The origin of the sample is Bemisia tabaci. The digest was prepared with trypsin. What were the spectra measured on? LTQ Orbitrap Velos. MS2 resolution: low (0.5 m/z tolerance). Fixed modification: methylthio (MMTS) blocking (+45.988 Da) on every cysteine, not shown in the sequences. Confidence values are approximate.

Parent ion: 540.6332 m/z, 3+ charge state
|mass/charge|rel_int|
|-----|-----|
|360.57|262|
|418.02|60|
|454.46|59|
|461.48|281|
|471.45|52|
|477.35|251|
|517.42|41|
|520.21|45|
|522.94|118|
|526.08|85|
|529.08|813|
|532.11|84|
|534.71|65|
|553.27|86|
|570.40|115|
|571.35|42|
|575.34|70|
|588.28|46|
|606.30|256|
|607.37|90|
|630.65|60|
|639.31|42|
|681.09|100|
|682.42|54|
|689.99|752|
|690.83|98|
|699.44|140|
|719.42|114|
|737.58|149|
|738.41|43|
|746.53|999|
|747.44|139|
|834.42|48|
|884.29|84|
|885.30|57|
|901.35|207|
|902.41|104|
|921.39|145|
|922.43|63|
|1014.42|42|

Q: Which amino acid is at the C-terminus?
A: Lysine, written K.

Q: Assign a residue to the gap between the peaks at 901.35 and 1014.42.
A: The match is leucine or isoleucine (L/I): gap 113.07, residue mass 113.08.

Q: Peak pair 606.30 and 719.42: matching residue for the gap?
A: That is a gap of 113.12, so it matches leucine or isoleucine (L/I) (residue mass 113.08).

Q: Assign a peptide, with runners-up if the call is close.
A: KLTQVESDLETTKK
Match probability: 0.99

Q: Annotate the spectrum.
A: 746.53 -> y13++; 689.99 -> y12++; 461.48 -> y8++; 606.30 -> y5+; 477.35 -> y4+; 901.35 -> b8+; 737.58 -> b13++ or y13-H2O++; 921.39 -> y8+; 699.44 -> b6+; 570.40 -> b5+; 719.42 -> y6+; 902.41 -> b8+ isotope; 681.09 -> y12-H2O++; 607.37 -> y5+ isotope; 553.27 -> b5-NH3+; 526.08 -> y9++; 575.34 -> y10++; 534.71 -> p-H2O+++; 922.43 -> y8+ isotope; 418.02 -> y7++; 682.42 -> b6-NH3+; 834.42 -> y7+; 588.28 -> y5-H2O+; 571.35 -> b5+ isotope; 639.31 -> y11++; 1014.42 -> b9+

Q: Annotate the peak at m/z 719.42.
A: mz=719.42; ion=y6+; description=the last 6 residues (LETTKK), charge 1+

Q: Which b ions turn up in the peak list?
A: b5, b6, b8 and b9.